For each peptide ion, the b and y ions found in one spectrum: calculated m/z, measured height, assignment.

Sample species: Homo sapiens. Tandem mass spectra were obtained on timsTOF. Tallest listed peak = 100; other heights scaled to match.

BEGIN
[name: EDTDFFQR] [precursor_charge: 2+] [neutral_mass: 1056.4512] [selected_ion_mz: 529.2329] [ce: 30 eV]
Ion m/z | RA (%) | label
--- | --- | ---
245.077 | 53 | b2
450.246 | 42 | y3
597.314 | 56 | y4
712.341 | 70 | y5
813.389 | 100 | y6
928.416 | 19 | y7
END

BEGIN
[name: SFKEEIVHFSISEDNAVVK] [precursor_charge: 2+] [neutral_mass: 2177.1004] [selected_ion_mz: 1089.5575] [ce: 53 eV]
Ion m/z | RA (%) | label
--- | --- | ---
345.250 | 100 | y3
492.245 | 25 | b4
621.288 | 55 | b5
645.357 | 28 | y6
833.440 | 28 | b7
861.431 | 49 | y8
974.515 | 15 | y9
1061.547 | 20 | y10
1117.568 | 32 | b9
1208.616 | 65 | y11
END

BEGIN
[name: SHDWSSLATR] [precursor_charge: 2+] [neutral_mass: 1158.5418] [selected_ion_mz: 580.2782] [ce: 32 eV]
Ion m/z | RA (%) | label
--- | --- | ---
225.098 | 40 | b2
340.125 | 56 | b3
460.288 | 45 | y4
547.320 | 85 | y5
634.352 | 36 | y6
820.431 | 56 | y7
935.458 | 100 | y8
985.437 | 54 | b9
1072.517 | 34 | y9
END

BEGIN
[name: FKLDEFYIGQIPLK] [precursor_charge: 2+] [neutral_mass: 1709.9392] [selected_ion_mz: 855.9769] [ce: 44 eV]
Ion m/z | RA (%) | label
--- | --- | ---
357.250 | 52 | y3
389.255 | 34 | b3
470.334 | 72 | y4
504.282 | 36 | b4
598.392 | 100 | y5
633.324 | 31 | b5
655.414 | 50 | y6
768.498 | 37 | y7
780.393 | 64 | b6
931.561 | 46 | y8
943.456 | 29 | b7
1078.630 | 28 | y9
1241.620 | 10 | b10
1322.699 | 9 | y11
1435.783 | 28 | y12
1451.757 | 27 | b12
END

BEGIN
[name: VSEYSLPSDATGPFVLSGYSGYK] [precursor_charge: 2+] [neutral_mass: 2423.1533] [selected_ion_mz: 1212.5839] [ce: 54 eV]
Ion m/z | RA (%) | label
--- | --- | ---
310.176 | 100 | y2
316.150 | 53 | b3
454.230 | 64 | y4
479.214 | 60 | b4
566.246 | 69 | b5
674.314 | 70 | y6
679.330 | 55 | b6
761.346 | 57 | y7
776.383 | 11 | b7
874.430 | 69 | y8
1049.479 | 43 | b10
END

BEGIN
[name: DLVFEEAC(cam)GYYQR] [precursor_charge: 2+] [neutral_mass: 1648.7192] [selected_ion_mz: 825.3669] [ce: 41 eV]
Ion m/z | RA (%) | label
--- | --- | ---
303.178 | 55 | y2
328.187 | 100 | b3
466.241 | 66 | y3
475.255 | 69 | b4
604.298 | 63 | b5
629.304 | 90 | y4
686.326 | 50 | y5
733.340 | 50 | b6
804.377 | 57 | b7
846.356 | 20 | y6
917.393 | 68 | y7
964.408 | 22 | b8
1046.436 | 54 | y8
1175.479 | 39 | y9
1322.547 | 36 | y10
END

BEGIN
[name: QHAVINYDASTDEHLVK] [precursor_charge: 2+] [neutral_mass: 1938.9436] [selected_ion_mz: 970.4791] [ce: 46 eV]
Ion m/z | RA (%) | label
--- | --- | ---
266.125 | 100 | b2
337.162 | 54 | b3
359.265 | 17 | y3
436.230 | 64 | b4
496.324 | 55 | y4
549.314 | 86 | b5
625.367 | 99 | y5
740.394 | 7 | y6
928.473 | 66 | y8
999.511 | 52 | y9
1114.537 | 35 | y10
1391.644 | 7 | y12
END